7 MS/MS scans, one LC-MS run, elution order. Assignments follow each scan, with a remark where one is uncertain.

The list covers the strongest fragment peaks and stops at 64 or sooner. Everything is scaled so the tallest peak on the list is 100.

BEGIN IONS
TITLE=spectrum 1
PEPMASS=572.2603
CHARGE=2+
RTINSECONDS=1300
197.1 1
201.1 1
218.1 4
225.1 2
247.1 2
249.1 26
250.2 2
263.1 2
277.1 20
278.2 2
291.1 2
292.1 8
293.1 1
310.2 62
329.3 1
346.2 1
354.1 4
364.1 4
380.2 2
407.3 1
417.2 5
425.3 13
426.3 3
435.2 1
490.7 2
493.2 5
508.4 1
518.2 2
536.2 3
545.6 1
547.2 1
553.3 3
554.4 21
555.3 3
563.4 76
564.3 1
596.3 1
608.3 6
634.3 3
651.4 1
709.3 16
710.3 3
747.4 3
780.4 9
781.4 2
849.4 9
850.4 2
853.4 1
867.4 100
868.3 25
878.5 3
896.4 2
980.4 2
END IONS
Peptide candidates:
1) YLSATDSDSGK 99%
Modified residues: none
Matched intensity: 69%
Protein match: ECF transporter S component (SAMN02745229_01655, A0A1M5YP23)
Interpreted peaks: 247.1 [y5++] | 249.1 [a2+] | 277.1 [b2+] | 364.1 [b3+] | 417.2 [b4-H2O+] | 425.3 [y9-H2O++] | 493.2 [y5+] | 518.2 [b5-H2O+] | 536.2 [b5+] | 563.4 [prec-H2O++] | 608.3 [y6+] | 634.3 [b6-NH3+] | 709.3 [y7+] | 780.4 [y8+] | 781.4 [y8+ isotope] | 849.4 [y9-H2O+] | 853.4 [b8+] | 867.4 [y9+] | 868.3 [y9+ isotope] | 980.4 [y10+]

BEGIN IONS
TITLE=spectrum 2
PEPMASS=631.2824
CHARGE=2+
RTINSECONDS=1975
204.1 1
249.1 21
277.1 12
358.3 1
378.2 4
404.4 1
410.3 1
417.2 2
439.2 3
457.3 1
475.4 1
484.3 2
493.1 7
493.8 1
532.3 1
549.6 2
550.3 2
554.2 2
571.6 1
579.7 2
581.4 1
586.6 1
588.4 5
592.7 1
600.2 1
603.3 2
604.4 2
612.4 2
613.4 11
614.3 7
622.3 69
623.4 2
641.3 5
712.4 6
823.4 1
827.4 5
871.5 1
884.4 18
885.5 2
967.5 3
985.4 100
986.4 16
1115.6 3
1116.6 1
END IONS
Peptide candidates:
1) YITGDASDYEK 99%
Modified residues: none
Matched intensity: 80%
Protein match: Uronate isomerase (uxaC, A0A1M5Z743)
Interpreted peaks: 249.1 [a2+] | 277.1 [b2+] | 378.2 [b3+] | 439.2 [y3+] | 484.3 [y9-H2O++] | 493.1 [y9++] | 550.3 [b5+] | 554.2 [y4+] | 603.3 [b6-H2O+] | 622.3 [prec-H2O++] | 641.3 [y5+] | 712.4 [y6+] | 827.4 [y7+] | 884.4 [y8+] | 885.5 [y8+ isotope] | 967.5 [y9-H2O+] | 985.4 [y9+] | 1115.6 [b10+] | 1116.6 [b10+ isotope]

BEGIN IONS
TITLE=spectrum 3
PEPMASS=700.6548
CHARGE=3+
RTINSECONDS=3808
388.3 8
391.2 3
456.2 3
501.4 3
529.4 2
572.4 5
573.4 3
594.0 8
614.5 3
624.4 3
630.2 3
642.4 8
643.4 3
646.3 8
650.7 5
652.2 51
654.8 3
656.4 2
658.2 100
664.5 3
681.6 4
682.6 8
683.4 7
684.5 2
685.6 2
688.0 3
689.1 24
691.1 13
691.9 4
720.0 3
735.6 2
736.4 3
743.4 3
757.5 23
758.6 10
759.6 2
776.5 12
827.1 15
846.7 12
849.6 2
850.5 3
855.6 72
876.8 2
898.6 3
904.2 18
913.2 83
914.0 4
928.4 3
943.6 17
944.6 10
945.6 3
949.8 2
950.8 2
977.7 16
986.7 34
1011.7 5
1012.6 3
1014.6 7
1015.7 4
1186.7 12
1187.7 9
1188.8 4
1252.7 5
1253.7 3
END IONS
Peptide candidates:
1) GAFDGTNELYTGMIGMHGTK 99%
Modified residues: none
Matched intensity: 60%
Protein match: Acetolactate synthase (SAMN02745229_00035, A0A1M5PNS0)
Interpreted peaks: 391.2 [b4+] | 630.2 [y6+] | 652.2 [y18-H2O+++ or b19+++] | 658.2 [y18+++] | 743.4 [y7+] | 776.5 [y14++] | 827.1 [y15++] | 846.7 [y16-H2O++] | 855.6 [y16++] | 898.6 [b17++] | 904.2 [y17-H2O++] | 913.2 [y17++] | 977.7 [b19++ or y18-H2O++] | 986.7 [y18++]

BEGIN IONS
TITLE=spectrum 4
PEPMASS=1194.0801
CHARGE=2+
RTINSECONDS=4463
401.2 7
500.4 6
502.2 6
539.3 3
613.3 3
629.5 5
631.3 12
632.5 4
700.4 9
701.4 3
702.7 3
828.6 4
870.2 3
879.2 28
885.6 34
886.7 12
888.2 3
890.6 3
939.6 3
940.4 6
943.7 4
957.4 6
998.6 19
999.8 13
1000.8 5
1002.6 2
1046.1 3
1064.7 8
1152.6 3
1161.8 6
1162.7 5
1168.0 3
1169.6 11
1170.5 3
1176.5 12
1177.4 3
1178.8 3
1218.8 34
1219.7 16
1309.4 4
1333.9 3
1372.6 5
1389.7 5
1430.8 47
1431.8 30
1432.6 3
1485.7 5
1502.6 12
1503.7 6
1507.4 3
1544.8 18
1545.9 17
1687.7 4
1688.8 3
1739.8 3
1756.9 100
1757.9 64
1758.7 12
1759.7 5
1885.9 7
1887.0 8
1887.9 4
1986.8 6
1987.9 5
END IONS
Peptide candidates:
1) MQELEPDNPDGYLGQAEVLIR 99%
Modified residues: none
Matched intensity: 86%
Protein match: Uncharacterized protein (SAMN02745229_00408, A0A1M5SUX1)
Interpreted peaks: 401.2 [y3+] | 500.4 [y4+] | 502.2 [b4+] | 613.3 [b5-H2O+] | 629.5 [y5+] | 631.3 [b5+] | 632.5 [b5+ isotope] | 700.4 [y6+] | 701.4 [y6+ isotope] | 828.6 [y7+] | 879.2 [y16++] | 885.6 [y8+] | 886.7 [y8+ isotope] | 940.4 [b8-NH3+] | 943.7 [y17++] | 957.4 [b8+] | 998.6 [y9+] | 999.8 [y9+ isotope] | 1064.7 [y19++] | 1169.6 [b10+] | 1170.5 [b10+ isotope] | 1218.8 [y11+] | 1219.7 [y11+ isotope] | 1372.6 [b12-NH3+] | 1389.7 [b12+] | 1430.8 [y13+] | 1431.8 [y13+ isotope] | 1485.7 [b13-NH3+] | 1502.6 [b13+] | 1503.7 [b13+ isotope] | 1544.8 [y14+] | 1545.9 [y14+ isotope] | 1687.7 [b15+] | 1688.8 [b15+ isotope] | 1739.8 [y16-NH3+] | 1756.9 [y16+] | 1757.9 [y16+ isotope] | 1885.9 [y17+] | 1887.0 [y17+ isotope] | 1887.9 [b17+] | 1986.8 [b18+] | 1987.9 [b18+ isotope]

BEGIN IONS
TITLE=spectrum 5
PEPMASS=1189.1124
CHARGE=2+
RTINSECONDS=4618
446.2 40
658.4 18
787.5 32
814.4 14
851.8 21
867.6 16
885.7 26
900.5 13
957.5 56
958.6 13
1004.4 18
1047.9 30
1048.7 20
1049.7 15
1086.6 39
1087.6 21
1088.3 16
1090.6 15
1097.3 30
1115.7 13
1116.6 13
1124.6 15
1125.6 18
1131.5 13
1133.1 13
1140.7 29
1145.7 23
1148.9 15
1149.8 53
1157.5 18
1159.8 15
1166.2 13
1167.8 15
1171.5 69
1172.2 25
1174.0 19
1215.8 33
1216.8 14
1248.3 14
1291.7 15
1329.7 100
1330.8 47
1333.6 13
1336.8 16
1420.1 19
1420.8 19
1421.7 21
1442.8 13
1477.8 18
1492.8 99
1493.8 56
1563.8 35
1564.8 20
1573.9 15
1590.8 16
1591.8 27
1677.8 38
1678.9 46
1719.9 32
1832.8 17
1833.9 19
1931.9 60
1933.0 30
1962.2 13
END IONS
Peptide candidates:
1) ALVSSLENAYNEEGLELVDIAK 99%
Modified residues: none
Matched intensity: 63%
Protein match: Carbamoyl phosphate synthase large chain (carB, A0A1M6BF67)
Interpreted peaks: 446.2 [y4+] | 658.4 [y6+] | 787.5 [y7+] | 814.4 [b8+] | 867.6 [b9-H2O+] | 900.5 [y8+] | 957.5 [y9+] | 958.6 [y9+ isotope] | 1047.9 [y19++] | 1048.7 [b10+] | 1049.7 [b10+ isotope] | 1086.6 [y10+] | 1087.6 [y10+ isotope] | 1097.3 [y20++] | 1215.8 [y11+] | 1216.8 [y11+ isotope] | 1291.7 [b12+] | 1329.7 [y12+] | 1330.8 [y12+ isotope] | 1420.8 [b13+] | 1477.8 [b14+] | 1492.8 [y13+] | 1493.8 [y13+ isotope] | 1563.8 [y14+] | 1564.8 [y14+ isotope] | 1590.8 [b15+] | 1677.8 [y15+] | 1678.9 [y15+ isotope] | 1719.9 [b16+] | 1832.8 [b17+] | 1833.9 [b17+ isotope] | 1931.9 [b18+] | 1933.0 [b18+ isotope]

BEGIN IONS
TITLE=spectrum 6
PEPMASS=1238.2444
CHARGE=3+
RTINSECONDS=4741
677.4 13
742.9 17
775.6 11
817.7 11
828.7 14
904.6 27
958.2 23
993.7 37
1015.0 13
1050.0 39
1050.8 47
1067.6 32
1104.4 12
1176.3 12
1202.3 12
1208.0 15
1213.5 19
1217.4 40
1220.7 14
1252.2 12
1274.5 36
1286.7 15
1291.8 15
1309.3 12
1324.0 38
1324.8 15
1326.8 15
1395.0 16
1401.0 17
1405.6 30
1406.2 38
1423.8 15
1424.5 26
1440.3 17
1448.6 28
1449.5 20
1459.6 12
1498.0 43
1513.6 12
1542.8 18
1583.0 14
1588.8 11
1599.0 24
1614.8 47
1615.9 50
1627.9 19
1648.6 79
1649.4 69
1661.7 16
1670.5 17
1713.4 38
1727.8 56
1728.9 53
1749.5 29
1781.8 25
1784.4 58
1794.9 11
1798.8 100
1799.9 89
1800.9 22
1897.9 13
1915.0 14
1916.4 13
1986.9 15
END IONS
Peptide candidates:
1) VGFAPYAFEDGMDTIIAGPSSYWAVYSEGNVEAAK 60%
Interpreted peaks: 817.7 [y8+] | 904.6 [y9+] | 958.2 [y18++] | 993.7 [y19++] | 1050.0 [y20++] | 1067.6 [y10+] | 1220.7 [y12-NH3+] | 1274.5 [b24++] | 1324.0 [b25++] | 1405.6 [b26++] | 1423.8 [y13+] | 1448.6 [b27++] | 1513.6 [b28++] | 1599.0 [b30++] | 1614.8 [b15+] | 1615.9 [b15+ isotope] | 1648.6 [b31++] | 1727.8 [b16+] | 1728.9 [b16+ isotope] | 1798.8 [b17+] | 1799.9 [b17+ isotope] | 1897.9 [y18-NH3+] | 1915.0 [y18+]

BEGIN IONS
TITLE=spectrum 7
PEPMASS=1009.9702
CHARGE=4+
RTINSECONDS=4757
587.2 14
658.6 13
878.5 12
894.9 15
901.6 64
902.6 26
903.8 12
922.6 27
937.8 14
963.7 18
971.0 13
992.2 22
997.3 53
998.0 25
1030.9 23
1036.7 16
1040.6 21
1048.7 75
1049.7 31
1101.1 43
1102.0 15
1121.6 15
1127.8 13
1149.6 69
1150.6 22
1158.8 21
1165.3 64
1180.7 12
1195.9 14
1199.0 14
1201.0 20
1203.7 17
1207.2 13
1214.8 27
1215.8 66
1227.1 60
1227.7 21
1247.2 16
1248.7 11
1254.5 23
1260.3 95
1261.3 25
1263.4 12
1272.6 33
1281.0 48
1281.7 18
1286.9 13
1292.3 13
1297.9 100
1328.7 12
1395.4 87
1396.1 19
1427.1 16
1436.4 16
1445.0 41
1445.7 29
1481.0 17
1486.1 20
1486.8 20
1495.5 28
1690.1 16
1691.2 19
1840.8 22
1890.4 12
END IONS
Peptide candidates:
1) GLDNPVYYDFTEEKDGDLEDLMGGDVTFDQIDAVLK 90%
Modified residues: none
Matched intensity: 37%
Protein match: Uncharacterized protein (SAMN02745229_04003, A0A1M6G0C2)
Interpreted peaks: 658.6 [y6+] | 901.6 [y8+] | 902.6 [y8+ isotope] | 922.6 [b8+ or b16++] | 1036.7 [b18++] | 1048.7 [y9+] | 1049.7 [y9+ isotope] | 1101.1 [b19++] | 1149.6 [y10+] | 1150.6 [y10+ isotope] | 1158.8 [b20++] | 1248.7 [y11+] | 1281.0 [b22++] | 1328.7 [b24-H2O++] | 1395.4 [b25++] | 1427.1 [y26++] | 1445.0 [b26++] | 1495.5 [b27++] | 1690.1 [b30++]

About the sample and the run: Synthetic consortia of gut-derived bacteria were grown as single cultures, pairwise cultures and four-member communities in YCFA medium with wheat straw fiber or fructose as the carbon source. Proteomes of cell pellets and supernatants were profiled to test how community partners, versus carbon source, shape each species' protein abundance and functional overlap. Conditions of this sample: medium: YCFA medium. Digestion was done with trypsin. Ion dissociation was performed by CID. The fragment scans are low resolution (about ±0.5 m/z).